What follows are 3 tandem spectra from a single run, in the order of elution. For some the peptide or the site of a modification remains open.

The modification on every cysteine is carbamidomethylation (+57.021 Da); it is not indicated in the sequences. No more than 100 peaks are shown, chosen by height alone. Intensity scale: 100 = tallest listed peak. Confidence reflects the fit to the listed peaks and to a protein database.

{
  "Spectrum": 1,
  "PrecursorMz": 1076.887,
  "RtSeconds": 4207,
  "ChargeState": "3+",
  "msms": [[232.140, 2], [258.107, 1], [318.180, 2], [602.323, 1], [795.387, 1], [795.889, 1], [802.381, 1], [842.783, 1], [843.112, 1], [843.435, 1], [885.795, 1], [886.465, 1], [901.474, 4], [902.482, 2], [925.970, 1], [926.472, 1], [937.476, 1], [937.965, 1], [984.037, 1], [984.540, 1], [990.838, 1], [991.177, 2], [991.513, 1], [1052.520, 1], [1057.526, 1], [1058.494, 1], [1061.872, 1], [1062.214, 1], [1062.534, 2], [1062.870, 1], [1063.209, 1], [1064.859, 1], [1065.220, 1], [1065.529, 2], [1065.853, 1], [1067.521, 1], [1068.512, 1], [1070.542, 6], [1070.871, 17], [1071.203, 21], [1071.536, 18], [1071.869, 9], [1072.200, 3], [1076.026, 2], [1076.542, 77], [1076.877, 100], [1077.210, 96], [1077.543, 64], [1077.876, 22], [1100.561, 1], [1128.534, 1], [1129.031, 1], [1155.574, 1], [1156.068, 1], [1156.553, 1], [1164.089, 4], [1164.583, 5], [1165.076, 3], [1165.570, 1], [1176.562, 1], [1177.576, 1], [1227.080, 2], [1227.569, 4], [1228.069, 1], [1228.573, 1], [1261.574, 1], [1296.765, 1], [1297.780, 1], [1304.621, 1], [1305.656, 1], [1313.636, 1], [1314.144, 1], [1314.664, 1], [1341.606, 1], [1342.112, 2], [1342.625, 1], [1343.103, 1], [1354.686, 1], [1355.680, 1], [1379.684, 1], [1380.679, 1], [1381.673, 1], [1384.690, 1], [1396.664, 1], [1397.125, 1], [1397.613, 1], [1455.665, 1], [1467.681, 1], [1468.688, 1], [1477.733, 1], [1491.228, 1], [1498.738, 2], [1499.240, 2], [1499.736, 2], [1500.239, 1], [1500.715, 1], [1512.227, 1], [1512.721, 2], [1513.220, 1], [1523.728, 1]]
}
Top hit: no peptide assigned

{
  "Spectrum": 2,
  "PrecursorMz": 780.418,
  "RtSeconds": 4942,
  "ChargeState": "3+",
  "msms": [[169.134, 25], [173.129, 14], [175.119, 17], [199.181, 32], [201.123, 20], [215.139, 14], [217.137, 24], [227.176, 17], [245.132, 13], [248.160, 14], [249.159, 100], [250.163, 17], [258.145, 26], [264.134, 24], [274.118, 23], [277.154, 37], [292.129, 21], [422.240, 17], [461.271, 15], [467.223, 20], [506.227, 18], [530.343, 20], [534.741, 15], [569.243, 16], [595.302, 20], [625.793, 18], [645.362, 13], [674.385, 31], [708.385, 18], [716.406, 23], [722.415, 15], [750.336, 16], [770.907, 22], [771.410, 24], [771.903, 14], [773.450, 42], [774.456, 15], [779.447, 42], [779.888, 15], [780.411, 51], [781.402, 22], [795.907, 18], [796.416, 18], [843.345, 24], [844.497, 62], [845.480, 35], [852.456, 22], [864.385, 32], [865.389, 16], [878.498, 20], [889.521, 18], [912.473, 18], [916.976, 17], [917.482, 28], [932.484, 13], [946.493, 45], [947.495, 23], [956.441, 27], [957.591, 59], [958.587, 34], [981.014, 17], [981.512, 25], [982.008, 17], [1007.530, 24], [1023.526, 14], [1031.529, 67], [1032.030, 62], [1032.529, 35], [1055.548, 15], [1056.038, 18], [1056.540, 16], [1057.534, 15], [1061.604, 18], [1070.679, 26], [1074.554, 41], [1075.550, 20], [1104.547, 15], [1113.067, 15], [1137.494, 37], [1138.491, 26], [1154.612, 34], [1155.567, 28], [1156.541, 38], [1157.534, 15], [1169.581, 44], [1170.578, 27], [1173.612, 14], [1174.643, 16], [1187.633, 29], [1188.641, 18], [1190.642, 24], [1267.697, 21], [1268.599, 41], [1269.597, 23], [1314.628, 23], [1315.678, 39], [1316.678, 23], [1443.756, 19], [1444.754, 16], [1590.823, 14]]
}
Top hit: HLTDPGENFGSLILAVNVNVTK with an M+1 precursor (prob. 99%)
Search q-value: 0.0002; Taxon: Nasonia vitripennis
Fragment assignments:
m/z 248.160: y2
m/z 461.271: y4
m/z 674.385: y6
m/z 773.450: y7
m/z 844.497: y8
m/z 467.223: b4
m/z 750.336: b7
m/z 864.385: b8
m/z 506.227: b9²⁺
m/z 534.741: b10²⁺
m/z 1268.599: b12
m/z 1137.494: b11-H2O
m/z 569.243: b11-H2O²⁺
m/z 625.793: b12-H2O²⁺
m/z 258.145: int. GSL
m/z 274.118: int. FGS-H2O
m/z 292.129: int. FGS
m/z 774.456: y7 isotope
m/z 865.389: b8 isotope
m/z 1138.491: b11-H2O isotope
m/z 1269.597: b12 isotope

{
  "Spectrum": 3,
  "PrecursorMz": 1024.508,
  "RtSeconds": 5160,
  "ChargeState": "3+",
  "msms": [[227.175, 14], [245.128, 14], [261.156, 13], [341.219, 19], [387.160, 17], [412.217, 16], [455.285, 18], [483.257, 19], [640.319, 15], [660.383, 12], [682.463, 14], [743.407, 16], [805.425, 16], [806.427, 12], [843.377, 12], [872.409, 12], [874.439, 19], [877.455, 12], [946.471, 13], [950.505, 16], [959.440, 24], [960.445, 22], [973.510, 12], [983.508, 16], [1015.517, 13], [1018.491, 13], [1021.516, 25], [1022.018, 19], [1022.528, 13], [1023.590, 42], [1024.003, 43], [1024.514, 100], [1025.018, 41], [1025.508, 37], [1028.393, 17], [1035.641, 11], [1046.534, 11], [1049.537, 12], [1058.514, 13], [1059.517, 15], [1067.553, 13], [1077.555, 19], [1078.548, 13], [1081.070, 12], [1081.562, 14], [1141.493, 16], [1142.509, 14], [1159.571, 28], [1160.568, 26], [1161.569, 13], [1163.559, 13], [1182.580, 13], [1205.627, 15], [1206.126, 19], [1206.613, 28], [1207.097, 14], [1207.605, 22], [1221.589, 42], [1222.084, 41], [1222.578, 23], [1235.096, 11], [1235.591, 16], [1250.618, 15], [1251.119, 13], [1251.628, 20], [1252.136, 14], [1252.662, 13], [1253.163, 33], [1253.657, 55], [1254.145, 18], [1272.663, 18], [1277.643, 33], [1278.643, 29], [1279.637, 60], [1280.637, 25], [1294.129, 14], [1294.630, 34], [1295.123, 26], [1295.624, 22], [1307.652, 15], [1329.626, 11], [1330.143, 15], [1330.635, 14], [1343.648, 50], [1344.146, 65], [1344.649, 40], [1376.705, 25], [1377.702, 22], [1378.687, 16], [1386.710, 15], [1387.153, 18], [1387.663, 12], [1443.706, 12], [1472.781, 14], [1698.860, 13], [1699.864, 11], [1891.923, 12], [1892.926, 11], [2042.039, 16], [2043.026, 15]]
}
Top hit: SPLNASSSSFSIGSEEIVAESLDKLMENK with an M+2 precursor (prob. 99%)
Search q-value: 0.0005
Fragment assignments:
m/z 261.156: y2
m/z 877.455: y7
m/z 1077.555: y9
m/z 1206.613: y10
m/z 1277.643: y11
m/z 1376.705: y12
m/z 874.439: y15²⁺
m/z 1891.923: y17
m/z 946.471: y17²⁺
m/z 1046.534: y19²⁺
m/z 1163.559: y21²⁺
m/z 1207.097: y22²⁺
m/z 1250.618: y23²⁺
m/z 1294.129: y24²⁺
m/z 1329.626: y25²⁺
m/z 412.217: b4
m/z 483.257: b5
m/z 973.510: y8-NH3
m/z 1472.781: y13-NH3
m/z 1207.605: y22²⁺ isotope
m/z 1251.119: y23²⁺ isotope
m/z 1251.628: y23²⁺ 2nd isotope
m/z 1252.136: y23²⁺ 3rd isotope
m/z 1278.643: y11 isotope
m/z 1279.637: y11 2nd isotope
m/z 1280.637: y11 3rd isotope
m/z 1294.630: y24²⁺ isotope
m/z 1295.123: y24²⁺ 2nd isotope
m/z 1295.624: y24²⁺ 3rd isotope
m/z 1377.702: y12 isotope
m/z 1892.926: y17 isotope

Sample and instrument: The origin of the sample is Nasonia vitripennis. The protein sample was treated with trypsin for digestion. Instrument for these spectra: Q Exactive HF.